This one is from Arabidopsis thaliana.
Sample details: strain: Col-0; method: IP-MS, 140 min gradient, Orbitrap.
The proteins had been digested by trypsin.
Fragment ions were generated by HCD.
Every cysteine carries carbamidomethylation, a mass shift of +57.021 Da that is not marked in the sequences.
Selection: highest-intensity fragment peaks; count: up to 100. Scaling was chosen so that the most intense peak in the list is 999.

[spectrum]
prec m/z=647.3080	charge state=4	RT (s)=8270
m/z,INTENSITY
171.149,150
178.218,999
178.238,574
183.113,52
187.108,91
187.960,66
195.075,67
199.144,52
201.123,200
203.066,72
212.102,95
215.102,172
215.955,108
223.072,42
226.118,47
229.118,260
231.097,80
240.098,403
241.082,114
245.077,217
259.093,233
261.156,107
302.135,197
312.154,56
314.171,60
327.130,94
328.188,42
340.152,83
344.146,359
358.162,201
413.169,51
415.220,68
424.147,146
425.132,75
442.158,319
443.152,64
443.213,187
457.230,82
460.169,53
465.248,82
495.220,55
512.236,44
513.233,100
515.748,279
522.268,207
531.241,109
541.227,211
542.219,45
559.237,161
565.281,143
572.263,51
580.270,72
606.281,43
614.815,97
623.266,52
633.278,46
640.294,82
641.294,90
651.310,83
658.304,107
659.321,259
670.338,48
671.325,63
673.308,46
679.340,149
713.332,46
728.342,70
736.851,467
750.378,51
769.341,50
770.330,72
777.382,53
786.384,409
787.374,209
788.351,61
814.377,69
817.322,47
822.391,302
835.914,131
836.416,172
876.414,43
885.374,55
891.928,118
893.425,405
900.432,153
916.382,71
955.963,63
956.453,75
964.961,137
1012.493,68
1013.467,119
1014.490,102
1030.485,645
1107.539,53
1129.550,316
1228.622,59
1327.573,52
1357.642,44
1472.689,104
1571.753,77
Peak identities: 261.156 y2 +NK; 465.248 y4 +GF; 522.268 y5 +G; 659.321 y6 +H; 822.391 y7 +Y; 893.425 y8 +A; 1030.485 y9 +H; 515.748 y9++; 1129.550 y10 +V; 565.281 y10++; 1228.622 y11 +V; 614.815 y11++; 679.340 y12++ +E; 1472.689 y13 +D; 736.851 y13++; 1571.753 y14 +V; 786.384 y14++; 835.914 y15++ +V; 900.432 y16++ +E; 964.961 y17++ +E; 1014.490 y18++ +V; 460.169 b4; 559.237 b5 +V; 658.304 b6 +V; 916.382 b8 +EE; 876.414 y8-NH3; 1013.467 y9-NH3; 670.338 y12-H2O++; 728.342 y13-NH3++; 777.382 y14-H2O++; 891.928 y16-NH3++; 955.963 y17-H2O++; 956.453 y17-NH3++; 240.098 b2-H2O; 241.082 b2-NH3; 327.130 b3-H2O; 442.158 b4-H2O; 541.227 b5-H2O; 640.294 b6-H2O; 769.341 b7-H2O; 770.330 b7-NH3; 531.241 a5; 171.149 int. VV-CO; 187.108 int. DV-CO; 199.144 int. VV; 201.123 int. VE-CO; 203.066 int. SD; 215.102 int. DV; 229.118 int. VE; 231.097 int. EE-CO; 245.077 int. DE; 259.093 int. EE; 302.135 int. SDV; 314.171 int. DVV; 328.188 int. VVE; 340.152 int. VEE-H2O; 344.146 int. VDE; 358.162 int. VEE; 443.213 int. DVVE; 457.230 int. VVEE; 836.416 y15++ M+1
Leading candidate: EQSDVVEEVVDEVVHAYHGGFNK 99%
Molecular formula: C113H168N30O40; Monoisotopic mass: 2585.2034 Da; Precursor error: -0.2 ppm; Share of listed intensity explained: 71%; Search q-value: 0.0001; Precursor neutral mass: 2585.203 Da